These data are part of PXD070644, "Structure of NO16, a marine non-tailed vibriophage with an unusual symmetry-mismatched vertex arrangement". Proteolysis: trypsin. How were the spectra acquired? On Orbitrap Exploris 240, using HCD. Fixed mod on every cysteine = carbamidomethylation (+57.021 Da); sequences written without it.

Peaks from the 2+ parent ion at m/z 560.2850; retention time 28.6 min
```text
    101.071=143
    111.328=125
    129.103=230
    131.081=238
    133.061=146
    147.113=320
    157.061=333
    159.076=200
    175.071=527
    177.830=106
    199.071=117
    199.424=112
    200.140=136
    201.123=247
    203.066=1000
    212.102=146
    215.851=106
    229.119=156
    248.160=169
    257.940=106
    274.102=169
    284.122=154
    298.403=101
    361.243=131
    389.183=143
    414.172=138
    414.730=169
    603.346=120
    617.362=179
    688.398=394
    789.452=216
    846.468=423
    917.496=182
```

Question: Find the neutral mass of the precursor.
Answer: In daltons, 1118.555, from (m/z − 1.00728) × 2.

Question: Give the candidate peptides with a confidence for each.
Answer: SDAGTAQQLTK, probability 0.99

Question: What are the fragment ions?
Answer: {"101.071": "imm(Q)", "129.103": "y1-H2O", "131.081": "GT-CO internal", "147.113": "y1", "159.076": "GT internal", "175.071": "a2", "203.066": "b2", "248.160": "y2", "274.102": "b3", "361.243": "y3", "414.730": "y8-H2O^2", "617.362": "y5", "688.398": "y6", "789.452": "y7", "846.468": "y8", "917.496": "y9"}

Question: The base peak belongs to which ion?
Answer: m/z 203.066 = b2; the first 2 residues (SD), charge 1+.

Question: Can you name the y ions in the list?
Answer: y1, y2, y3, y5, y6, y7, y8 and y9.

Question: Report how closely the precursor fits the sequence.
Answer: Since the calculated m/z is 560.2857, the error works out to -1.2 ppm.

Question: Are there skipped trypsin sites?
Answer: Missed sites: 0.